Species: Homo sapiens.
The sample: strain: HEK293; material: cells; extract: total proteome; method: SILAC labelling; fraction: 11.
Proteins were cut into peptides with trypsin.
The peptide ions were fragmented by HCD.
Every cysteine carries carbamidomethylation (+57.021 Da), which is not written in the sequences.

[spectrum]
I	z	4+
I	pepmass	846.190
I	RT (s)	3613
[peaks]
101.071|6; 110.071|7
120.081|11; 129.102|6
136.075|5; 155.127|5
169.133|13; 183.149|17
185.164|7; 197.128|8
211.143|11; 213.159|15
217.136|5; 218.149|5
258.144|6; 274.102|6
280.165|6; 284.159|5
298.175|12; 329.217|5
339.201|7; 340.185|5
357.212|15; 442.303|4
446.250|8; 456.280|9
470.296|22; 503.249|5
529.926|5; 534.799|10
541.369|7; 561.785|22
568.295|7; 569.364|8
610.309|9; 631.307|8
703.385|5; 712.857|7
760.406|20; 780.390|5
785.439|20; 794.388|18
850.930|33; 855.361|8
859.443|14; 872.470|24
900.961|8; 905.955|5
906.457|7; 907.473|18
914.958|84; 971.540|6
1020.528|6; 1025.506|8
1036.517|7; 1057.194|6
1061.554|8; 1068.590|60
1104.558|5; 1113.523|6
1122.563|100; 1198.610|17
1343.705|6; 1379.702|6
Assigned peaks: y(2) (218.15); y(7) (785.44); y(8) (872.47); y(9) (971.54); y(10) (1068.59); y(10)++ (534.80); y(13) (1343.71); b(10) (1061.55); b(11) (1198.61); b(13)++ (712.86); b(14)++ (794.39); b(14)+++ (529.93); b(15)++ (850.93); b(16)++ (914.96); b(16)+++ (610.31); y(1)-H2O (129.10); b(16)-H2O++ (905.96); a(2) (217.14); int(PV-CO) (169.13); int(PL-CO) (183.15); int(PV) (197.13); int(PL) (211.14); int(PLS-H2O) (280.17); int(PVS) (284.16); int(PLS) (298.18); int(LQP) (339.20); int(PIE) (340.19); int(PEYL) (503.25); int(PIELD) (568.30); int(PEYLQ) (631.31); imm. Q (101.07); imm. H (110.07); imm. Y (136.08); b(16)-H2O++ M+1 (906.46)
Best hit: MLSAHTGHLLHPEYLQPLSSTPVSPIELDAK (confidence 90%)
PTMs: none
Formula: C152H241N39O46S
Theoretical neutral mass: 3380.7439 Da
Bonds covered: 12 of 30
Protein: Zinc finger protein 703 (ZNF703, Q9H7S9)
Residues the ladder does not order: M1-L10, P12-E13, P17-L18, S19-T21, P25-D29, A30-K31